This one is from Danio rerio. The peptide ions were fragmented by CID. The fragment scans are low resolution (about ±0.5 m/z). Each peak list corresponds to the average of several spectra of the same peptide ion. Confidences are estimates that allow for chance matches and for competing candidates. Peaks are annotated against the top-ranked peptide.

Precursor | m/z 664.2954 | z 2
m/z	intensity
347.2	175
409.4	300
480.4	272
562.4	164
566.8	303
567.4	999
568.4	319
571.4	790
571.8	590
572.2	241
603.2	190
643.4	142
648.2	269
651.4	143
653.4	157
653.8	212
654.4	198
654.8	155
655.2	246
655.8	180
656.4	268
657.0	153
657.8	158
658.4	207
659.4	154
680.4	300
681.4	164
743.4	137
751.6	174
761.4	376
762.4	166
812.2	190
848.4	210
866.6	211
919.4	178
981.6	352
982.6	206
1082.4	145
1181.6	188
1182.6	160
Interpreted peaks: 409.4 y3 +YVK; 480.4 y4 +A; 567.4 y5 +S; 680.4 y6 +L; 751.6 y7 +A; 866.6 y8 +D; 981.6 y9 +D; 571.4 y10²⁺ +C(cam); 347.2 b3 +DAC(cam); 648.2 b6 +DDA; 761.4 b7 +L; 848.4 b8 +S; 919.4 b9 +A; 1082.4 b10 +Y; 1181.6 b11 +V; 743.4 b7-H2O; 655.2 p-H2O²⁺; 568.4 y5 iso1; 681.4 y6 iso1; 762.4 b7 iso1; 982.6 y9 iso1; 1182.6 b11 iso1
Best candidate: DAC(cam)DDALSAYVK - high, 99%
Intensity explained: 62%
Backbone bonds with an ion: 10 of 11
Residues whose order the peaks leave open: D1-A2